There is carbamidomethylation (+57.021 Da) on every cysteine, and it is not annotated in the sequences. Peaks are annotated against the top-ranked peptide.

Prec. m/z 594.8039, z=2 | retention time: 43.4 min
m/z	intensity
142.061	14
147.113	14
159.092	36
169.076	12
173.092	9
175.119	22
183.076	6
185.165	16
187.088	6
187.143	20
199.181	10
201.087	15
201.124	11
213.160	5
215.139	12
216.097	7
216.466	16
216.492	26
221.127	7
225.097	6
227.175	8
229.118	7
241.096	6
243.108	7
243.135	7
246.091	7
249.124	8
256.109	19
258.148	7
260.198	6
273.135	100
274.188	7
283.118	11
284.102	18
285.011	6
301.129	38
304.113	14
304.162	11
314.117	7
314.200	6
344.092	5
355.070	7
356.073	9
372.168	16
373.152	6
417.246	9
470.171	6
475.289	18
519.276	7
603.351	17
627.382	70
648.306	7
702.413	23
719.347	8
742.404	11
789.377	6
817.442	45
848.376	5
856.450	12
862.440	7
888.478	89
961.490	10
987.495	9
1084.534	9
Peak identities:
mz,ion
147.113,y1
159.092,Imm-W
216.097,QS internal
260.198,y2
273.135,a2
283.118,b2-H2O
284.102,b2-NH3
301.129,b2
372.168,b3
373.152,WAD internal
470.171,b4-NH3
475.289,y4
603.351,y5
702.413,y6
817.442,y7
888.478,y8
Putative peptide: NWADVQSQLK (high)
Chemical formula: C52H81N15O17 | Monoisotopic mass: 1187.5935 Da | Bond coverage: 7 of 9 | Protein match: Protein transport protein Sec23B (SEC23B, Q3SZN2) | Position in protein: 504-513 | Stretches of unproven order: N1-W2, S7-Q8
Apparently also in the isolation window: EAMNDPLLER/2 at m/z 594.29, with y1 175.119, b2 201.087, y2 304.162, y3 417.246, y5 627.382, y7 856.450, y8 987.495

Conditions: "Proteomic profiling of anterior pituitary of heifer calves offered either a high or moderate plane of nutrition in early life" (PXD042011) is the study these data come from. In terms of species, the sample is from Bos taurus. The sample: material: anterior pituitary; time: 21 weeks of age. Digestion protease: trypsin. The mass spectrometer used was Q Exactive HF, with HCD as the fragmentation method.